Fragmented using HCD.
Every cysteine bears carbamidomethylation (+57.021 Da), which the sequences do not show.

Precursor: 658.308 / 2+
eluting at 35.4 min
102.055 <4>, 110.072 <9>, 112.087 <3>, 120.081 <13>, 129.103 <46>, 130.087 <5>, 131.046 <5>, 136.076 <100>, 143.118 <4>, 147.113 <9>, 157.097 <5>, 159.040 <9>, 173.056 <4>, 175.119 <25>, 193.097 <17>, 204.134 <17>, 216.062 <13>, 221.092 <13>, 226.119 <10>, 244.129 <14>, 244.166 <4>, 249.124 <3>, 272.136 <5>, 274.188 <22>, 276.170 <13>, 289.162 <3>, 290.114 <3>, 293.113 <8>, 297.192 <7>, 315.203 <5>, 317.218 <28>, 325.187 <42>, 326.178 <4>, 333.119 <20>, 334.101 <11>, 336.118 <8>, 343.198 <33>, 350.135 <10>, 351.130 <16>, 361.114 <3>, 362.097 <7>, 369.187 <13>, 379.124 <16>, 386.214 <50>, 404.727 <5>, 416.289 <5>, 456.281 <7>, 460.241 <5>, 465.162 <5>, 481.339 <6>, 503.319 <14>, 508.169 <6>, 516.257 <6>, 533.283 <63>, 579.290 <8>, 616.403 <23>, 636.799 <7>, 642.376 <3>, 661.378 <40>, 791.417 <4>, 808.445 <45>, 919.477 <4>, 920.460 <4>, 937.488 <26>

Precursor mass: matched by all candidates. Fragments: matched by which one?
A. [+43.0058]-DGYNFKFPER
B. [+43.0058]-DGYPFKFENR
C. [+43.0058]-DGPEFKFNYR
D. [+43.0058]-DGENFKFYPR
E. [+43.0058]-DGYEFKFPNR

Best fit: E

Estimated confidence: secure, 99%
Fragment annotation: Imm-E at 102.06 | Imm-R-NH3 at 112.09 | Imm-F at 120.08 | a1 at 131.05 | Imm-Y at 136.08 | b1 at 159.04 | y1 at 175.12 | GY-CO internal at 193.10 | b2 at 216.06 | GY internal at 221.09 | y2-NH3 at 272.14 | FK internal at 276.17 | y2 at 289.16 | YE internal at 293.11 | GYE internal at 350.14 | a3 at 351.13 | b3-H2O at 361.11 | y3-NH3 at 369.19 | b3 at 379.12 | y3 at 386.21 | y6++ at 404.73 | y7-H2O++ at 460.24 | b4 at 508.17 | y4-NH3 at 516.26 | y4 at 533.28 | y9++ at 579.29 | y5 at 661.38 | y6-NH3 at 791.42 | y6 at 808.45 | y7-H2O at 919.48 | y7-NH3 at 920.46 | y7 at 937.49